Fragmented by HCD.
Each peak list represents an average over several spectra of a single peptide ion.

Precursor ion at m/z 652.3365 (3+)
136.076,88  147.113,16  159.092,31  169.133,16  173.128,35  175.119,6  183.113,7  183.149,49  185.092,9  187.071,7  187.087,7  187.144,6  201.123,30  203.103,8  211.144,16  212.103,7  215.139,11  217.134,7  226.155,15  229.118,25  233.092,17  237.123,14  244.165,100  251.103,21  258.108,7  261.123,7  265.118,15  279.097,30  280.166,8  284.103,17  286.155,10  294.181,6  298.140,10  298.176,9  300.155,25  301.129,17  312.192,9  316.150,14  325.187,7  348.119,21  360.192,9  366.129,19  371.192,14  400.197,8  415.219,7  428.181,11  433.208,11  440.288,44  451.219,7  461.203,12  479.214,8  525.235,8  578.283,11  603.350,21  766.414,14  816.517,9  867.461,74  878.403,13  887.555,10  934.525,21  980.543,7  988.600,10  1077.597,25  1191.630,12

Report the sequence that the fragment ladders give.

The neutral mass of the precursor (m/z 652.3365, 3+) is 1953.988 Da.

y ladder, starting at 19.018 for water plus a proton, read from the C-terminus:
y1 147.113: +128.095 = K
y2 244.165: +97.052 = P
y4 440.288: +196.123 = tentatively P + V, order unknown
y5 603.350: +163.062 = Y
y6 766.414: +163.064 = Y
y7 867.461: +101.047 = T
y8 980.543: +113.082 = L/I
y9 1077.597: +97.054 = P
y10 1191.630: +114.033 = N
Step from the last y ion to MH+: 763.36 = residues not identified by this step

The b series goes from the N-terminus, and its starting value is a proton (1.007):
b2 279.097: +278.090 = tentatively D + Y, or F + M, or M + M(+15.99), order unknown
b3 366.129: +87.032 = S
b4 479.214: +113.085 = L/I
b5 578.283: +99.069 = V
b7 878.403: +300.120 = tentatively H + Y, or N + W, order unknown

Given the precursor mass, the b ion at 578.283 and the y ion at 1191.630 break bonds that are 186.09 apart: W

That gives <gap 278.090>SLVWNPLTYY<gap 196.123>PK; these steps do not settle the rest. Read L as L or I.

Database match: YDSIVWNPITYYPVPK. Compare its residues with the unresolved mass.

278.090 Da is YD, whose residues add up to 278.090.
196.123 Da is PV, whose residues add up to 196.121.
Total: 1953.988 Da calculated, 1953.988 Da from the precursor.

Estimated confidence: almost certain, 99%
Peak assignments:
244.165	y2
136.076	Imm-Y
867.461	y7
183.149	int PI-CO
440.288	y4
173.128	int SI-CO
159.092	Imm-W
201.123	int SI
279.097	b2
1077.597	y9
251.103	a2
603.350	y5
348.119	b3-H2O
366.129	b3
301.129	int WN
211.144	int PI
147.113	y1
265.118	int TY
226.155	y2-H2O
316.150	int DSI
766.414	y6
237.123	int TY-CO
878.403	b7
1191.630	y10
461.203	b4-H2O
215.139	int IT
578.283	b5
428.181	int TYY
286.155	int VW
298.140	int DSI-H2O
360.192	int YPV
312.192	int PIT
525.235	int TYYP
400.197	int VWN
479.214	b4
183.113	int SI-H2O
980.543	y8
415.219	int DSIV
325.187	int NPI
451.219	a4
261.123	int YP
212.103	int NP
187.144	int IT-CO
294.181	int PVP